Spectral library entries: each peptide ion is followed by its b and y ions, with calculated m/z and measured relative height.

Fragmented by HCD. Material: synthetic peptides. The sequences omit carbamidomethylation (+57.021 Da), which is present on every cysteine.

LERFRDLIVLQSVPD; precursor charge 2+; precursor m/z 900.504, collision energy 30
```
231.098, int 521 <y2+>
330.166, int 52 <y3+>
399.235, int 41 <b3+>
571.838, int 47 <b9++>
628.380, int 139 <b10++>
692.409, int 254 <b11++>
735.925, int 687 <b12++>
779.441, int 181 <y13++>
785.459, int 1000 <b13++>
817.432, int 245 <b6+>
833.986, int 134 <b14++>
1401.774, int 41 <y12+>
```

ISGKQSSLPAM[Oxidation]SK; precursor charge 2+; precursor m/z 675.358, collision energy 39
```
147.113, int 101 <y1+>
201.123, int 103 <b2+>
234.145, int 265 <y2+>
258.145, int 7 <b3+>
381.180, int 251 <y3+>
386.240, int 80 <b4+>
449.753, int 9 <b9++>
452.217, int 90 <y4+>
485.272, int 889 <b10++>
514.298, int 188 <b5+>
546.790, int 46 <y10++>
549.270, int 1000 <y5+>
575.300, int 49 <y11++>
601.330, int 73 <b6+>
618.816, int 67 <y12++>
662.354, int 90 <y6+>
688.362, int 67 <b7+>
749.386, int 99 <y7+>
801.446, int 70 <b8+>
836.418, int 224 <y8+>
964.477, int 86 <y9+>
969.536, int 18 <b10+>
1092.572, int 5 <y10+>
1149.593, int 15 <y11+>
1236.625, int 9 <y12+>
```

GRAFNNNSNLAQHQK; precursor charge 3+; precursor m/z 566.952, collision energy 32
```
147.113, int 422 <y1+>
275.171, int 136 <y2+>
330.664, int 139 <b6++>
387.686, int 202 <b7++>
412.230, int 419 <y3+>
419.730, int 117 <y7++>
431.202, int 168 <b8++>
432.235, int 118 <b4+>
488.223, int 146 <b9++>
540.289, int 275 <y4+>
544.765, int 180 <b10++>
546.278, int 457 <b5+>
611.326, int 1000 <y5+>
644.313, int 155 <b12++>
660.321, int 587 <b6+>
724.410, int 599 <y6+>
774.364, int 454 <b7+>
838.453, int 444 <y7+>
861.396, int 166 <b8+>
975.439, int 384 <b9+>
```

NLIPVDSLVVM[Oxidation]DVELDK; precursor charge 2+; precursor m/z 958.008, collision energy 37
```
147.113, int 82 <y1+>
228.134, int 1000 <b2+>
262.140, int 118 <y2+>
341.218, int 564 <b3+>
375.224, int 141 <y3+>
504.266, int 145 <y4+>
603.335, int 169 <y5+>
718.362, int 126 <y6+>
865.397, int 131 <y7+>
964.466, int 133 <y8+>
1063.534, int 98 <y9+>
1176.618, int 14 <y10+>
1263.650, int 20 <y11+>
1378.677, int 60 <y12+>
1574.798, int 90 <y14+>
```